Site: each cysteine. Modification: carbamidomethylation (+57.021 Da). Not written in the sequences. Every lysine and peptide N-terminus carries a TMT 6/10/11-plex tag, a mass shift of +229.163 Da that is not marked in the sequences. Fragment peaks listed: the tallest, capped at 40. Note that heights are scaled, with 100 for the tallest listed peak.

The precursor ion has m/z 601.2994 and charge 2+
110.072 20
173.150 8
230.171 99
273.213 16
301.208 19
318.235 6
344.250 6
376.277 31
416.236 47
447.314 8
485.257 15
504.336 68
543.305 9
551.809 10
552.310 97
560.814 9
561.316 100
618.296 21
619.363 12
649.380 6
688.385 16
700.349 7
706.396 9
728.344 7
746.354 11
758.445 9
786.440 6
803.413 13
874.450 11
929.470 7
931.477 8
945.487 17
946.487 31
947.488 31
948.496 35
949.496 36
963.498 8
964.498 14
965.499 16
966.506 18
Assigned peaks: 230.171 = cleaved tag, 552.310 = precursor-H3PO4^2, 504.336 = y3, 416.236 = b2, 376.277 = y1, 301.208 = b1, 688.385 = y5-H3PO4, 273.213 = a1, 485.257 = b3-H3PO4, 803.413 = y6-H3PO4, 619.363 = y4, 447.314 = y2, 728.344 = b6-H3PO4
Likeliest peptide: ADS(ph)DGAK
How sure: firm, 99%
Lower-ranked matches: none
Backbone bonds with an ion: 6 of 6; Neutral mass: 1200.584 Da

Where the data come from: Biological source: Mus musculus. The sample: strain: C57BL/6J; material: pancreatic islets.